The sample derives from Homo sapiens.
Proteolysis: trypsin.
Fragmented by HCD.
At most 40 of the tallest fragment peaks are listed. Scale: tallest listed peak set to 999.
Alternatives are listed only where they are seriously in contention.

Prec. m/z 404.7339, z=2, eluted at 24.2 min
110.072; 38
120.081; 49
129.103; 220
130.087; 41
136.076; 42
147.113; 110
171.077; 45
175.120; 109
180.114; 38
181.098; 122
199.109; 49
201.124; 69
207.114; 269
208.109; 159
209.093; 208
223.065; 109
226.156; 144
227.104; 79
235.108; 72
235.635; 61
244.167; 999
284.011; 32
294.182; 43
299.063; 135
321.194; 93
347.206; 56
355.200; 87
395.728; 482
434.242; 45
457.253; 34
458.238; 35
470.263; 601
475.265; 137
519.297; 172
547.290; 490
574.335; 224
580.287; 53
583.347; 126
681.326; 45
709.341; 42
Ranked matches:
1. QPIPEPK - high, 95%
Mods: none
Elemental formula: C37H61N9O11
Calculated monoisotopic mass: 807.4491 Da
Precursor error: +5.2 ppm
Matched intensity: 66%
Bonds covered: 4 of 6
Protein: Midasin (MDN1, Q9NU22)
Protein positions: 1025-1031
Organism: Homo sapiens
Neutral mass: 807.453 Da
Order not shown by the fragments: Q1-P2, P4-E5
Peak identities:
| m/z | ion |
|---|---|
| 129.103 | y1-H2O+ |
| 130.087 | y1-NH3+ |
| 147.113 | y1+ |
| 199.109 | internal-PE-CO |
| 208.109 | b2-H2O+ |
| 209.093 | b2-NH3+ |
| 226.156 | y2-H2O+ |
| 227.104 | internal-PE |
| 235.635 | y4++ |
| 244.167 | y2+ |
| 321.194 | b3-H2O+ |
| 355.200 | y3-H2O+ |
| 395.728 | precursor-H2O++ |
| 470.263 | y4+ |
| 547.290 | b5-H2O+ |
| 583.347 | y5+ |